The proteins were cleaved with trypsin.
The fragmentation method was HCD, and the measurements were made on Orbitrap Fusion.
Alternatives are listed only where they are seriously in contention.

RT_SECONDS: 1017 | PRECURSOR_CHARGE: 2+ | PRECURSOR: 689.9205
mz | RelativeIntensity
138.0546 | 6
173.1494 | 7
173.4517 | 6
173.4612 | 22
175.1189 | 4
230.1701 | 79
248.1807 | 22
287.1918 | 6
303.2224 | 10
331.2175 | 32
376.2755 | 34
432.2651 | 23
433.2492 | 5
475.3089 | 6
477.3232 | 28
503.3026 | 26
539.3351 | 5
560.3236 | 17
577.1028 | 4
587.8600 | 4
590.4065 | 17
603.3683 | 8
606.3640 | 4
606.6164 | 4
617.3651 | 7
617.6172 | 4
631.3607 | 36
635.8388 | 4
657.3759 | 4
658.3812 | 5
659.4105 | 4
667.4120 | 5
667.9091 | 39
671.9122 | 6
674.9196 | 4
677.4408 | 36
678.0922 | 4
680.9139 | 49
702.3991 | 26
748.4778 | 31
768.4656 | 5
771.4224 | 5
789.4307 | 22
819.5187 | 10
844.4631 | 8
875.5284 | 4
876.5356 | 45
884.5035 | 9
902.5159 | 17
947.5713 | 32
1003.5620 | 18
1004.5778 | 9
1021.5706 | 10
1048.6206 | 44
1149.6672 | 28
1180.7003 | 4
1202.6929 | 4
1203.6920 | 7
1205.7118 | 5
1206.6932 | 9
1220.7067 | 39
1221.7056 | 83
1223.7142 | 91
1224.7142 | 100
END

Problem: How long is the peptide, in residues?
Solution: The peptide is 10 residues long.

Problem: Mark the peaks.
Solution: 230.1701 whole tag, 303.2224 a1, 331.2175 b1, 376.2755 y1, 432.2651 b2, 475.3089 a3, 477.3232 y2, 503.3026 b3, 560.3236 b4, 590.4065 y3, 603.3683 a5, 631.3607 b5, 677.4408 y4, 680.9139 precursor-H2O^2, 702.3991 b6, 748.4778 y5, 771.4224 b7-H2O, 789.4307 b7, 819.5187 y6, 876.5356 y7, 884.5035 b8-H2O, 902.5159 b8, 947.5713 y8, 1003.5620 b9, 1048.6206 y9

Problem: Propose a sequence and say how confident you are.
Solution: [TMT6plex]-TTAGAASLTK[TMT6plex]
Est. probability: 99%
Close rivals: none